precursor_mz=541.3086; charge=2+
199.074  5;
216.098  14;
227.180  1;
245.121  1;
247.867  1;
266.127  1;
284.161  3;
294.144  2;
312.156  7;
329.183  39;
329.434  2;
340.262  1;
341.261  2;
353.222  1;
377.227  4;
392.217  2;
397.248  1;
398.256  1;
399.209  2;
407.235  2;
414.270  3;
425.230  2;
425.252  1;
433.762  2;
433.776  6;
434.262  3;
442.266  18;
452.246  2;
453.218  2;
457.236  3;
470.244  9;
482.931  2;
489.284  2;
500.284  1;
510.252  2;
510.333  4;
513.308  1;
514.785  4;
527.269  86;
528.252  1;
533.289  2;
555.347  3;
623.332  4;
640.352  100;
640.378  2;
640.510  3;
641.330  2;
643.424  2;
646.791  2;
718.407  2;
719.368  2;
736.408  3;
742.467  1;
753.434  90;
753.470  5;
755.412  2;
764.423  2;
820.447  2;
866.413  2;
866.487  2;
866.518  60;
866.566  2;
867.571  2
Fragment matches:
y3 +HSR	399.21
y4 +A	470.24
y5 +G	527.27
y6 +L	640.35
y7 +I	753.43
y7++	377.23
y8 +I	866.52
y8++	433.76
b2 +SQ	216.10
b3 +I	329.18
b4 +I	442.27
b5 +L	555.35
y2-NH3	245.12
y4-NH3	453.22
y6-NH3	623.33
y7-NH3	736.41
y8-NH3++	425.25
y9-NH3++	489.28
b2-NH3	199.07
b3-NH3	312.16
a4	414.27
int(IIL)	340.26
Ranked matches:
1. SQIILGAHSR - confident
Mods: none
Chemical formula: C46H80N16O14
Calculated monoisotopic mass: 1080.6040 Da
Residues the ladder does not order: S1-Q2, H8-R10

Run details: Sample from Bos taurus. The protease here was trypsin. Instrument of acquisition: timsTOF Pro.